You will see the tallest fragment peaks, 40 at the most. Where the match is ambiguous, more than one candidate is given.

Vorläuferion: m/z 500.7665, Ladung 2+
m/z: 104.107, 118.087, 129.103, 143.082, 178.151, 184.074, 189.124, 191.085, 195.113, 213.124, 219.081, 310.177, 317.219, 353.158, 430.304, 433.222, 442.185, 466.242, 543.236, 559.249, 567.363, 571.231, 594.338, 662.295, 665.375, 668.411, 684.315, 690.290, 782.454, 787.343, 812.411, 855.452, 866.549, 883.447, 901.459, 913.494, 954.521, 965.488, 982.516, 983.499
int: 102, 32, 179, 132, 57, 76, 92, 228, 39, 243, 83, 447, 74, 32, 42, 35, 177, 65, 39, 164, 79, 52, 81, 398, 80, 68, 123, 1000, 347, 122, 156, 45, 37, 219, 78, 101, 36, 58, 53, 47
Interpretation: SMNTHLKAV
Assignment confidence: 99%
Modified residues: none
Chemical formula: C42H73N13O13S
Precursor error: +1.3 ppm
From protein: Small nuclear ribonucleoprotein Sm D1 (SNRPD1, P62314)
Neutral mass: 999.518 Da
Stretches of unproven order: none
Fragment assignments: y1 (118.087); y2 (189.124); a2 (191.085); b2 (219.081); y3 (317.219); internal NTH (353.158); y4 (430.304); b8-H2O++ (433.222); internal NTHL (466.242); a5 (543.236); y5 (567.363); b5 (571.231); y6 (668.411); b6 (684.315); y7 (782.454); b7 (812.411); a8 (855.452); b8 (883.447); y8 (913.494)

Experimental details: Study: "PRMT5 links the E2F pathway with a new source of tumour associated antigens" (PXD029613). Sample species: Homo sapiens. Immunopeptidomics of HLA class I peptides from HCT116 colon cancer cells treated with the PRMT5 inhibitor T1-44 or DMSO vehicle. The aim is to find retained-intron-derived peptides presented on MHC class I after PRMT5 inhibition. Conditions of this sample: strain: HCT116; material: colon cancer cells. Was there a digestion step? No, the peptides were measured without protease treatment. Measured on Orbitrap Fusion Lumos.